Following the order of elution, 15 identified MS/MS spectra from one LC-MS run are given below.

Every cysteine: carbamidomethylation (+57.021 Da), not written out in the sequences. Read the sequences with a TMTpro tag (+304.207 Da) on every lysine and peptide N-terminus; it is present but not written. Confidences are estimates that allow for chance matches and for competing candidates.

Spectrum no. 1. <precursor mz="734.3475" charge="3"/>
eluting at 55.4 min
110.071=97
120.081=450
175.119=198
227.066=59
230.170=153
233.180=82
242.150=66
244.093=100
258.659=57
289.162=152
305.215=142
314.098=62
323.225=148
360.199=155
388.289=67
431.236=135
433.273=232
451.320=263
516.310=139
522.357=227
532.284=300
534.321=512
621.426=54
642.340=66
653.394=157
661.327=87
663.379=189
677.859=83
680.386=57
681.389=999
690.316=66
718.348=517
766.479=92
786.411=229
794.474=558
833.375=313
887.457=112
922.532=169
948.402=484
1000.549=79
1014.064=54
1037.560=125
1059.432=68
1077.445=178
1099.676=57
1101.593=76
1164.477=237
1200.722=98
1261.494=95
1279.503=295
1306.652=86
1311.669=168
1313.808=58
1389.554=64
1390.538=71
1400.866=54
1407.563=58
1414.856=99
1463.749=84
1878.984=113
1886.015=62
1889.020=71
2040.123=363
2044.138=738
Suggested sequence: QTFLQDSEDDGETAAGGR
Assignment confidence: 99%
Chemical formula: C84[13C]7H142N24[15N]2O37
Precursor neutral mass: 2200.021 Da
Peak annotations:
681.389 b3
794.474 b4
718.348 y8
534.321 b2
948.402 y10
120.081 immonium F
833.375 y9
532.284 y6
1279.503 y13
1164.477 y12
433.273 b1
175.119 y1
663.379 b3-H2O
1077.445 y11
922.532 b5
653.394 a3
360.199 y4
289.162 y3
305.215 tag ion
516.310 b2-H2O
431.236 y5
1037.560 b6
244.093 internal QD
1261.494 y13-H2O
766.479 a4
661.327 y7
1390.538 y14-NH3
1059.432 y11-H2O
242.150 internal LQ
1389.554 y14-H2O
1407.563 y14

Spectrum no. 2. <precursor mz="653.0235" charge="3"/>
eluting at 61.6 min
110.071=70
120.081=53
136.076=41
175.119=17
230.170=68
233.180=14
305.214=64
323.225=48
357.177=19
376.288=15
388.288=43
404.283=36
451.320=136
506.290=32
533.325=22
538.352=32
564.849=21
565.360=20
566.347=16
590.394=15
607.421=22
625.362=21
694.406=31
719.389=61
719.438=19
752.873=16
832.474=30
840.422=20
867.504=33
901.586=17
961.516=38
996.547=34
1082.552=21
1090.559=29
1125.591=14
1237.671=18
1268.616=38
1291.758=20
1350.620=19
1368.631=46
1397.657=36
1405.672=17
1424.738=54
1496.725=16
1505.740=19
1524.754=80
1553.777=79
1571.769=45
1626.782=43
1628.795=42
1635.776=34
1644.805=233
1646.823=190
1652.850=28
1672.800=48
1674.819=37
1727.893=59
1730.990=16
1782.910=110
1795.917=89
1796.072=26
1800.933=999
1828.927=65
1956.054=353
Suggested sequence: VEGELEEMERK
Assignment confidence: 99%
Chemical formula: C71[13C]14H143N17[15N]4O28S
Precursor neutral mass: 1956.049 Da
Peak annotations:
451.320 y1
1553.777 y10
305.214 tag ion
719.389 b4
1424.738 y9
961.516 b6
404.283 b1
996.547 y5
867.504 y4
832.474 b5
1090.559 b7
607.421 y2
533.325 b2
719.438 y3-NH3
590.394 y2-NH3
376.288 a1
1125.591 y6

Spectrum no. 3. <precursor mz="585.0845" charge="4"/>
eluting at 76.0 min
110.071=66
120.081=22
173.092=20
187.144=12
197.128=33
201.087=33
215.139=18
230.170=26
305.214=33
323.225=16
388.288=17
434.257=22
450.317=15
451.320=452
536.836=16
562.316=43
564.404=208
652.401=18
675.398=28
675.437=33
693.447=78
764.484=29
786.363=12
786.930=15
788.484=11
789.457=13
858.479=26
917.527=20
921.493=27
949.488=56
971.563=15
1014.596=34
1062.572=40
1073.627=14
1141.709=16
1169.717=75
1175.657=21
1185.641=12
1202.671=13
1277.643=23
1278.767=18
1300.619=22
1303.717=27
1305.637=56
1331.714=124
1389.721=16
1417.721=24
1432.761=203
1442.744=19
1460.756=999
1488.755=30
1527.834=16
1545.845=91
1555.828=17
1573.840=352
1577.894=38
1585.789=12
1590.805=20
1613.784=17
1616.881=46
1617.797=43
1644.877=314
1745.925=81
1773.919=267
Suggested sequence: EQLLEREEEIAELK
Assignment confidence: 99%
Chemical formula: C90[13C]14H175N21[15N]4O34
Precursor neutral mass: 2336.309 Da
Peak annotations:
1460.756 b9
451.320 y1
1573.840 b10
1644.877 b11
1773.919 b12
564.404 y2
1432.761 a9
1331.714 b8
1545.845 a10
1745.925 a12
693.447 y3
1616.881 a11
562.316 b2
201.087 internal AE
305.214 tag ion
675.437 y3-H2O
764.484 y4
675.398 b3
1303.717 a8
434.257 b1
173.092 internal AE-CO
917.527 b5
1442.744 b9-H2O
1555.828 b10-H2O
1073.627 b6
1202.671 b7
1185.641 b7-NH3
788.484 b4

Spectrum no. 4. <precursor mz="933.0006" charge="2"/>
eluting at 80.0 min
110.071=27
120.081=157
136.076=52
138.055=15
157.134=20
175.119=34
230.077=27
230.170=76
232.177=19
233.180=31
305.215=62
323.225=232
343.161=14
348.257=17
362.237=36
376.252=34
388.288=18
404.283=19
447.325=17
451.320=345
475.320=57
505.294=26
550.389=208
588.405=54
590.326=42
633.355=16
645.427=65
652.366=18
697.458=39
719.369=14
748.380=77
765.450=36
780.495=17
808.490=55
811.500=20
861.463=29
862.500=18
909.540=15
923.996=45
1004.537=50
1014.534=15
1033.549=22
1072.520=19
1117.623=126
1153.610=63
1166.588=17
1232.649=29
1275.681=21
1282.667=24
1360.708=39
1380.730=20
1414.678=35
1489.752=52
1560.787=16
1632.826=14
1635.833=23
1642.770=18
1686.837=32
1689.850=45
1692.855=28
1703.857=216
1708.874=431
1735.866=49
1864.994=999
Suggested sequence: AEQDIATLEQSISR
Assignment confidence: 90%
Chemical formula: C72[13C]7H134N20[15N]2O29
Precursor neutral mass: 1863.987 Da
Peak annotations:
1864.994 precursor
1117.623 y10
748.380 b4
305.215 tag ion
1489.752 y13
1004.537 y9
923.996 precursor-H2O²⁺
590.326 y5
1360.708 y12
376.252 b1
175.119 y1
861.463 b5
1232.649 y11
505.294 b2
1033.549 b7
1275.681 b9
348.257 a1
633.355 b3
719.369 y6

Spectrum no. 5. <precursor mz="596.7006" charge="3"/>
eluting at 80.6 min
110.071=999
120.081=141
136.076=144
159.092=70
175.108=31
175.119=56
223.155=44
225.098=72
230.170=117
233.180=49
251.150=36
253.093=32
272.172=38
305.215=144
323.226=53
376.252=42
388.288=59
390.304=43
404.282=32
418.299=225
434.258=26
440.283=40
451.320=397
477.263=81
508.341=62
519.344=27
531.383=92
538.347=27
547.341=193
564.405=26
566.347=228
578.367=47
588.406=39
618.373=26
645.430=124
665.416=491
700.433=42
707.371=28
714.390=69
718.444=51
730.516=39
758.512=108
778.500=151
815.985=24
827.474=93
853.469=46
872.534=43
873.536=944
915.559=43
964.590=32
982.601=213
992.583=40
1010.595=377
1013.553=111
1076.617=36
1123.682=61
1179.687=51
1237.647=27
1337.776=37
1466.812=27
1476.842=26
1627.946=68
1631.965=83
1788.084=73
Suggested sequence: LLGGLDHIVDK
Assignment confidence: 99%
Chemical formula: C69[13C]14H140N16[15N]4O22
Precursor neutral mass: 1787.080 Da
Peak annotations:
110.071 immonium H
873.536 b6
665.416 y3
451.320 y1
1010.595 b7
566.347 y2
418.299 b1
982.601 a7
778.500 y4
305.215 tag ion
645.430 b4
1013.553 y6-NH3
758.512 b5
531.383 b2
1788.084 precursor
225.098 internal DH-CO
1123.682 b8
223.155 internal HI-CO
390.304 a1
915.559 y5
992.583 b7-H2O
730.516 a5
588.406 b3
1337.776 b10
251.150 internal HI
253.093 internal DH

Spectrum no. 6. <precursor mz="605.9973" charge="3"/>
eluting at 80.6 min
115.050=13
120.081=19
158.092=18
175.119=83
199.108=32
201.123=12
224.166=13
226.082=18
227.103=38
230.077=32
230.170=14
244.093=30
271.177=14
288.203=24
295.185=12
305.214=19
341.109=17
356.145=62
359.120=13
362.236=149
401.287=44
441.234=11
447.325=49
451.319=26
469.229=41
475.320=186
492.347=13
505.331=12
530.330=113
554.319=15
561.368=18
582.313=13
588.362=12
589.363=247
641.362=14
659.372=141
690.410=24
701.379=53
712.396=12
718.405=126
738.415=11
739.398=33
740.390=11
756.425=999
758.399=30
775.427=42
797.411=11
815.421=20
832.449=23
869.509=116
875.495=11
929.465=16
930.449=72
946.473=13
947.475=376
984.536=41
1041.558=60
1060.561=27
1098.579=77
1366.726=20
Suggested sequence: GINEGGDLPEELLR
Assignment confidence: 99%
Chemical formula: C72[13C]7H131N19[15N]2O27
Precursor neutral mass: 1814.970 Da
Peak annotations:
756.425 y6
947.475 b7
589.363 b3
475.320 b2
362.236 b1
659.372 y5
718.405 b4
869.509 y7
530.330 y4
175.119 y1
1098.579 y10
930.449 b7-NH3
356.145 internal PEE
1041.558 y9
701.379 b4-NH3
447.325 a2
401.287 y3
775.427 b5
469.229 internal LPEE
984.536 y8
227.103 internal PE
739.398 y6-NH3
230.077 internal GGD
199.108 internal PE-CO
244.093 internal NE
758.399 b5-NH3
1060.561 b8
288.203 y2
690.410 a4
832.449 b6
815.421 b6-NH3
305.214 tag ion
226.082 internal NE-H2O
561.368 a3
158.092 y1-NH3
929.465 b7-H2O
641.362 y5-H2O
271.177 y2-NH3
115.050 internal GG
359.120 internal EGGD
582.313 internal PEELL
738.415 y6-H2O

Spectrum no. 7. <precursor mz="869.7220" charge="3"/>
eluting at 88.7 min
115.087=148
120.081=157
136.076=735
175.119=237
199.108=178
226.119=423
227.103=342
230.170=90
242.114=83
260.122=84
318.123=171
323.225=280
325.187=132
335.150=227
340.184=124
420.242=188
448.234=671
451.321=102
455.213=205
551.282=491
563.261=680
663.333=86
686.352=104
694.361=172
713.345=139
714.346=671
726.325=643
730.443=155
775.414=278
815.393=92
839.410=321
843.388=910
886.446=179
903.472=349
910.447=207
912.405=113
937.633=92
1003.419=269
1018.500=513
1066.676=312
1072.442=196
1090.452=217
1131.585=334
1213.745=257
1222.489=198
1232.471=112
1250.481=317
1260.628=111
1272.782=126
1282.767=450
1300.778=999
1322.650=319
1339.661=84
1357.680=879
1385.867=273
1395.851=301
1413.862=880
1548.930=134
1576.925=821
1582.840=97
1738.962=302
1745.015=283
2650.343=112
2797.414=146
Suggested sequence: DMYECSCPELDQLVDICR
Assignment confidence: 99%
Chemical formula: C101[13C]7H172N26[15N]2O38S4
Precursor neutral mass: 2606.144 Da
Peak annotations:
843.388 b4
1357.680 y11
136.076 immonium Y
563.261 y4
714.346 b3
448.234 y3
1018.500 y8
551.282 b2
903.472 y7
227.103 internal PE
1131.585 y9
1250.481 b7
775.414 y6
1003.419 b5
175.119 y1
335.150 y2
1090.452 b6
455.213 internal PELD
1222.489 a7
1072.442 b6-H2O
420.242 b1
886.446 y7-NH3
199.108 internal PE-CO
318.123 y2-NH3
340.184 internal PEL
1232.471 b7-H2O
1260.628 y10
686.352 a3
815.393 a4
1339.661 y11-H2O

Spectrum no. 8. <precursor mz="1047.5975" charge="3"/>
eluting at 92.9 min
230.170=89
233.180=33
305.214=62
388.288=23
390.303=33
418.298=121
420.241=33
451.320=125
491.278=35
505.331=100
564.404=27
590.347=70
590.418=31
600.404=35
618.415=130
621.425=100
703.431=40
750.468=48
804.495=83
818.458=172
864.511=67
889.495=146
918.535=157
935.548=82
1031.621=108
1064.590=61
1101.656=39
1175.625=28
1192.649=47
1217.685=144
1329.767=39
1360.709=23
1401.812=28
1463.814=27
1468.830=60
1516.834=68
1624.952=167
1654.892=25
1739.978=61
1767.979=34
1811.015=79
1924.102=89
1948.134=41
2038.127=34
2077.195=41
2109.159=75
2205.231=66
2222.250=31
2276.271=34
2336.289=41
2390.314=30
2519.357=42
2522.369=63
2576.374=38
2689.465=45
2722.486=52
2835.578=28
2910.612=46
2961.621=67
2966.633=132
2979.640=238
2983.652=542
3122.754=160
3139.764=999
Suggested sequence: LSIWNIADIADKQEANEGLK
Assignment confidence: 99%
Chemical formula: C122[13C]21H233N29[15N]6O42
Precursor neutral mass: 3139.771 Da
Peak annotations:
1624.952 y9
918.535 b5
1217.685 b8
618.415 b3
451.320 y1
418.298 b1
1031.621 b6
621.425 y3
505.331 b2
1924.102 y12
804.495 b4
935.548 y6
1811.015 y11
1516.834 b11
864.511 y5
2205.231 y15-H2O
305.214 tag ion
1739.978 y10
1064.590 y7
750.468 y4
1192.649 y8
2077.195 b13
600.404 b3-H2O
390.303 a1
590.418 a3
1175.625 y8-NH3
1401.812 b10
564.404 y2

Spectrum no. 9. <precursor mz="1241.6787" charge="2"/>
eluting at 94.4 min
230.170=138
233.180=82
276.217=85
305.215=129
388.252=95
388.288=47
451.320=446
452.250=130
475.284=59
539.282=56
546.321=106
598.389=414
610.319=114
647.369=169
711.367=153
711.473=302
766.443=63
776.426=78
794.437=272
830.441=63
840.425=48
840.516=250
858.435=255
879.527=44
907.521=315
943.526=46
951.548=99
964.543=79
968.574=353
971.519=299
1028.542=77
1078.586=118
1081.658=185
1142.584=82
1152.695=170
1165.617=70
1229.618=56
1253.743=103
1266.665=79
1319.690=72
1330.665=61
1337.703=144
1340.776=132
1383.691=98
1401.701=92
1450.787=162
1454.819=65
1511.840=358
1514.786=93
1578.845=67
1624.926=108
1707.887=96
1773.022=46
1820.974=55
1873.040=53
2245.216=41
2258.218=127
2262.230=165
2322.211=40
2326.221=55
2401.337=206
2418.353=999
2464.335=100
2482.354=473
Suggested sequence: M(+15.99)SATFIGNSTAIQELFK
Assignment confidence: 95%
Chemical formula: C99[13C]14H182N22[15N]4O33S
Precursor neutral mass: 2481.343 Da
Peak annotations:
2482.354 precursor
451.320 y1
598.389 y2
1511.840 y11
968.574 y5
907.521 b6-CH4SO
711.473 y3
971.519 b6
794.437 b5-CH4SO
858.435 b5
840.516 y4
1081.658 y6
1152.695 y7
647.369 b4-CH4SO
1450.787 b12-CH4SO
711.367 b4
1337.703 b11-CH4SO
1340.776 y9
452.250 b1
305.215 tag ion
1078.586 b8-CH4SO
610.319 b3
1624.926 y12
546.321 b3-CH4SO
1253.743 y8
951.548 y5-NH3
1383.691 b11-H2O
1707.887 b14-CH4SO
1514.786 b12
1401.701 b11
1142.584 b8
1266.665 b10-CH4SO
964.543 b7-CH4SO
1028.542 b7
1165.617 b9-CH4SO
1578.845 b13-CH4SO
1454.819 y10
830.441 a5
1330.665 b10
475.284 b2-CH4SO
539.282 b2
1229.618 b9
1820.974 b15-CH4SO
1873.040 y14
840.425 b5-H2O
943.526 a6

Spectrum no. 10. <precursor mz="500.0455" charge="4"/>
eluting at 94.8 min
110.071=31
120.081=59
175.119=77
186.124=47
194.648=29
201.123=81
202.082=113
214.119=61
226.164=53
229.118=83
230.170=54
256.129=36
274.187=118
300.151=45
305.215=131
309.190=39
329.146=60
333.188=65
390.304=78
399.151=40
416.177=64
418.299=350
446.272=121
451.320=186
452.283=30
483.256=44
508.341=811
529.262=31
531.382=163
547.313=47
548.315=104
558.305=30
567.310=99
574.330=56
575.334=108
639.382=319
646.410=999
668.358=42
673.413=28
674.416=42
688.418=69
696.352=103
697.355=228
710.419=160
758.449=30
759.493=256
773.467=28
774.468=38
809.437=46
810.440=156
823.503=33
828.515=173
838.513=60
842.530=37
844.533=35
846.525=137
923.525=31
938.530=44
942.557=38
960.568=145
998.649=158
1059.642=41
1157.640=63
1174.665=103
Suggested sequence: ILDISNVDLAMGK
Assignment confidence: 99%
Chemical formula: C76[13C]14H155N17[15N]4O26S
Precursor neutral mass: 1996.153 Da
Peak annotations:
646.410 b3
508.341 y2
418.299 b1
639.382 y3
759.493 b4
451.320 y1
828.515 b5-H2O
531.382 b2
710.419 y4
960.568 b6
846.525 b5
305.215 tag ion
202.082 internal SN
1174.665 b8
229.118 internal LD
201.123 internal IS
390.304 a1
416.177 internal SNVD
1157.640 b8-NH3
214.119 internal NV
329.146 internal NVD
226.164 y1²⁺
186.124 internal NV-CO
938.530 y6
1059.642 b7
942.557 b6-H2O
823.503 y5

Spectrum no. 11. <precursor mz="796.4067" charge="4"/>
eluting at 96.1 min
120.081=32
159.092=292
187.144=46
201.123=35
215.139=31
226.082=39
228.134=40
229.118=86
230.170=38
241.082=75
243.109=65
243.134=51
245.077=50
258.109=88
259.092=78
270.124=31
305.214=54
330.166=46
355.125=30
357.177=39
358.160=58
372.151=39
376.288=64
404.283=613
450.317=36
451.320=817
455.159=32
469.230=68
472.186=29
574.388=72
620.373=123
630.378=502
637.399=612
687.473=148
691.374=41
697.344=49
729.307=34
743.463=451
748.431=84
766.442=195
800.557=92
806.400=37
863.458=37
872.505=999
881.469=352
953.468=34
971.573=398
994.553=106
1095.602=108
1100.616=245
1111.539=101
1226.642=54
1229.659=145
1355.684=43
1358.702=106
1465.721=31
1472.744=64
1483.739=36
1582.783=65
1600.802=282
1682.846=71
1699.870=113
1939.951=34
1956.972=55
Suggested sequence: VPELEVEEENQVQEMTLDEWK
Assignment confidence: 99%
Chemical formula: C127[13C]14H222N28[15N]4O48S
Precursor neutral mass: 3181.598 Da
Peak annotations:
872.505 b5
451.320 y1
404.283 b1
637.399 y2
630.378 b3
743.463 b4
971.573 b6
881.469 y4
159.092 immonium W
1600.802 b11
1100.616 b7
766.442 y3
1229.659 b8
620.373 y2-NH3
1699.870 b12
1095.602 y6
1358.702 b9
994.553 y5
258.109 internal QE
229.118 internal EV
748.431 y3-H2O
259.092 internal EE
241.082 internal EE-H2O
1682.846 b12-NH3
469.230 internal PELE
243.109 internal NQ
1472.744 b10
376.288 a1
358.160 internal EVE
1956.972 b14
305.214 tag ion
1226.642 y7
243.134 internal EL
245.077 internal DE
697.344 internal PELEVE
330.166 internal TLD
187.144 internal TL-CO
1355.684 y8
228.134 internal QV
372.151 internal ENQ
357.177 internal VQE
863.458 y4-H2O
1483.739 y9
201.123 internal EV-CO
1939.951 b14-NH3
215.139 internal TL
1465.721 y9-H2O

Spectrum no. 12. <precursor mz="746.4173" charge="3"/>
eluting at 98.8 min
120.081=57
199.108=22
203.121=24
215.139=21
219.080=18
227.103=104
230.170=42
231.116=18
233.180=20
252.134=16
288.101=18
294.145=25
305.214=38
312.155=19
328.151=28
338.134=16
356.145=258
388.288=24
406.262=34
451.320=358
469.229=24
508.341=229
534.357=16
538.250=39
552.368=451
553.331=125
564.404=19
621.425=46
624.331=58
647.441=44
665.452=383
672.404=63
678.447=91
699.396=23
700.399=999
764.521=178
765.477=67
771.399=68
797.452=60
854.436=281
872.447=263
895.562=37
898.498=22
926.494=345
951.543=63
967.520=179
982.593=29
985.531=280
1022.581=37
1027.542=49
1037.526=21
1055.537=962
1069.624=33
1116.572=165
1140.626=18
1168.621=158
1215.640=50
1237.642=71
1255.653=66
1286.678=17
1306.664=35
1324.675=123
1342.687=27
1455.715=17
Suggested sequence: TFFPEEISSMVLTK
Assignment confidence: 99%
Chemical formula: C91[13C]14H167N17[15N]4O29S
Precursor neutral mass: 2236.230 Da
Peak annotations:
700.399 b3
1055.537 b6
552.368 y2
665.452 y3
451.320 y1
926.494 b5
356.145 internal PEE
764.521 y4
1168.621 b7
553.331 b2
1324.675 b9-H2O
227.103 internal PE
1237.642 b8-H2O
1255.653 b8
672.404 a3
797.452 b4
120.081 immonium F
1027.542 a6
647.441 y3-H2O
305.214 tag ion
895.562 y5
406.262 b1
1069.624 y7
982.593 y6
1342.687 b9
203.121 internal MV-CO
469.229 internal PEEI
199.108 internal PE-CO
898.498 a5
1037.526 b6-H2O
215.139 internal LT
1140.626 a7
231.116 internal MV
219.080 internal SM
1455.715 b10-H2O
534.357 y2-H2O
338.134 internal PEE-H2O
Apparently also in the isolation window: GFDFTLMVAGESGLGK/3 at m/z 746.41, with y2 508.341, y3 621.425, b3 624.331, y4 678.447, y5 765.477, b4 771.399, b5 872.447, y7 951.543, b6 985.531, y8 1022.581, b7 1116.572, b8 1215.640, b9 1286.678

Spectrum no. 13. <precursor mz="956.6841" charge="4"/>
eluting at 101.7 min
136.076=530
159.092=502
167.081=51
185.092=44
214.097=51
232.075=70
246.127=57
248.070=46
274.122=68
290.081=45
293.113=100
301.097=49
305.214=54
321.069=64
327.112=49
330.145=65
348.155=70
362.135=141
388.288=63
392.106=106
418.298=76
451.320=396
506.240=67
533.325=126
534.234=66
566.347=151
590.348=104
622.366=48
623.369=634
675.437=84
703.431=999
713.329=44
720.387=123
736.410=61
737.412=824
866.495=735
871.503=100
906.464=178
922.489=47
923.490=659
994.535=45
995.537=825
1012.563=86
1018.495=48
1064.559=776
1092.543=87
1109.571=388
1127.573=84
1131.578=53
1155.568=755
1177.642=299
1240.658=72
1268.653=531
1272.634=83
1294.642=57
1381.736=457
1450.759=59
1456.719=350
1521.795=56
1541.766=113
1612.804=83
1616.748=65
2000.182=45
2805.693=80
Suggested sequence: LDGLYECILCACCSTSCPSYWWNGDK
Assignment confidence: 99%
Chemical formula: C153[13C]14H249N37[15N]4O51S5
Precursor neutral mass: 3822.707 Da
Peak annotations:
703.431 b4
995.537 b6
737.412 y4
1155.568 b7
866.495 b5
923.490 y5
623.369 y3
1268.653 b8
136.076 immonium Y
159.092 immonium W
1381.736 b9
451.320 y1
1109.571 y6
1456.719 y9
906.464 y5-NH3
566.347 y2
533.325 b2
720.387 y4-NH3
1541.766 b10
392.106 internal CAC
590.348 b3
293.113 internal YE
1092.543 y6-NH3
675.437 a4
1127.573 a7
1272.634 y7
1612.804 b11
418.298 b1
1240.658 a8
348.155 internal PSY
232.075 internal CA
274.122 internal CI
534.234 internal PSYW
330.145 internal PSY-H2O
1616.748 y10
321.069 internal CC
246.127 internal CI-CO
305.214 tag ion
167.081 internal PS-H2O
248.070 internal CS
290.081 internal EC
185.092 internal PS

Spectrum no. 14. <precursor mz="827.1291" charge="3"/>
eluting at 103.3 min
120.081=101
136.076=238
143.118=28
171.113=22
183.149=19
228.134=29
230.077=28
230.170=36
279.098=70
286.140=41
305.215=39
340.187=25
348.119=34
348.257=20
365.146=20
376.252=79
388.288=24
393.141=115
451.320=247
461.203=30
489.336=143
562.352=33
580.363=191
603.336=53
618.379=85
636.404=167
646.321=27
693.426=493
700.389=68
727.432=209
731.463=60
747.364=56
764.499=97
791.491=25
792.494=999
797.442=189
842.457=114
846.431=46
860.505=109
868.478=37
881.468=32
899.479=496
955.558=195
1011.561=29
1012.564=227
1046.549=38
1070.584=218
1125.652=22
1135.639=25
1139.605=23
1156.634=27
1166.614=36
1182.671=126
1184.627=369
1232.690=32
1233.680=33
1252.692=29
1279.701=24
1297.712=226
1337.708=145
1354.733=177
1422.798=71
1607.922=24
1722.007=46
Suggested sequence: ALFGVYDNIGILGDFEK
Assignment confidence: 99%
Chemical formula: C104[13C]14H181N21[15N]4O32
Precursor neutral mass: 2478.365 Da
Peak annotations:
792.494 b5
899.479 y5
693.426 b4
1184.627 b8
451.320 y1
136.076 immonium Y
1012.564 y6
1297.712 b9
1070.584 b7
727.432 y3
955.558 b6
580.363 y2
1354.733 b10
636.404 b3
1337.708 b10-NH3
489.336 b2
1182.671 y8
393.141 internal YDN
842.457 y4
120.081 immonium F
764.499 a5
376.252 b1
279.098 internal YD
286.140 internal LGD
305.215 tag ion
1166.614 b8-H2O
562.352 y2-H2O
881.468 y5-H2O
228.134 internal NI
143.118 internal IG-CO
230.077 internal DN
1156.634 a8
1279.701 b9-H2O
171.113 internal IG
1125.652 y7
348.257 a1

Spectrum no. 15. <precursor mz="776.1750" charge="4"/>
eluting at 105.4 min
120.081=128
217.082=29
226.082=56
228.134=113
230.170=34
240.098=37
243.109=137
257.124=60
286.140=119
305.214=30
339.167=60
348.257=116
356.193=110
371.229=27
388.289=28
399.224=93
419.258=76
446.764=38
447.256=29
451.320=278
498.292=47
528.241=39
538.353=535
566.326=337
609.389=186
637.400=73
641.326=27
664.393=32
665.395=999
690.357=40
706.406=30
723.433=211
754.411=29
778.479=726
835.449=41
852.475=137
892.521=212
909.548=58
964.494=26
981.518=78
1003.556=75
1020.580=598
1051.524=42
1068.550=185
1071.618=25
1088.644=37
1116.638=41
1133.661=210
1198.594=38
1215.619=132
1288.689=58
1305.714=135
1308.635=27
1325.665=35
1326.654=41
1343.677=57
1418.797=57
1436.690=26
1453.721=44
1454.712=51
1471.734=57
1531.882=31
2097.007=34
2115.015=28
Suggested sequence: NFVINQIGDILVQQFSEENASK
Assignment confidence: 99%
Chemical formula: C126[13C]14H223N31[15N]4O43
Precursor neutral mass: 3100.671 Da
Peak annotations:
665.395 b3
778.479 b4
1020.580 b6
538.353 y2
566.326 b2
451.320 y1
892.521 b5
723.433 y4
1133.661 b7
609.389 y3
1068.550 y7
852.475 y5
243.109 internal NQ
1305.714 b9
1215.619 y8
120.081 immonium F
286.140 internal IGD
228.134 internal IN
356.193 internal INQ
399.224 internal IGDI
981.518 y6
419.258 b1
1003.556 b6-NH3
637.400 a3
257.124 internal QQ
1288.689 b9-NH3
1471.734 y10
1418.797 b10
1343.677 y9
1454.712 y10-NH3
1453.721 y10-H2O
1051.524 y7-NH3
1326.654 y9-NH3
1116.638 b7-NH3
835.449 y5-NH3
1198.594 y8-NH3
1325.665 y9-H2O
1531.882 b11
706.406 y4-NH3
305.214 tag ion
217.082 internal SE
964.494 y6-NH3

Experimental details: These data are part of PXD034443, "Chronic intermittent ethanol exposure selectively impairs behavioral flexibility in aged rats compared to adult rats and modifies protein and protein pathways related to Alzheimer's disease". The sample comes from Rattus norvegicus. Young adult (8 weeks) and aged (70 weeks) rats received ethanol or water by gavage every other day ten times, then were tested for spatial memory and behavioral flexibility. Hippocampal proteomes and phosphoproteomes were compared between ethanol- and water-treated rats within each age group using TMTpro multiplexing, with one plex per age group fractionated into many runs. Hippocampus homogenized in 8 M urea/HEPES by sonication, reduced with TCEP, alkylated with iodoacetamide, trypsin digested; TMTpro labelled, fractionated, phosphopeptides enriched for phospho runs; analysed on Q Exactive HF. The sample: material: hippocampus; time: young adult (8 weeks old at start); tmt mix: ethanol gavage and water gavage rats; fraction: 12. Protease for the digest: trypsin. Data were collected on Q Exactive HF.